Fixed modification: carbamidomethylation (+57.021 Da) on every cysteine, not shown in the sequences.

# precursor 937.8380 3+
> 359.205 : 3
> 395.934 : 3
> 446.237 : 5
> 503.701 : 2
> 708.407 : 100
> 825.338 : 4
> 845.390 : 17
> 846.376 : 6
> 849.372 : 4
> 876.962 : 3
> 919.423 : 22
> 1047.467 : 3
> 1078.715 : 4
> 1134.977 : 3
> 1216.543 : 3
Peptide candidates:
- YKGPEDDRPPLQPNVALFSVQIISK, 0.60
Assigned peaks:
- y13^2, 708.407
- b4, 446.237

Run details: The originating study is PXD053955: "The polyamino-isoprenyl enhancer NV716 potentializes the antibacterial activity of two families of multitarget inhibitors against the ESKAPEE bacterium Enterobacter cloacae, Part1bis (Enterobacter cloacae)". Organism(s): Enterobacter cloacae. Recorded for this sample: strain: ATCC 23355; material: cell lysate; extract: streptavidin enrichment of click-labelled proteins. The digestion used trypsin. Run on Q Exactive Plus. Multiply charged fragments may be listed at their singly charged m/z, since the data were charge-deconvoluted.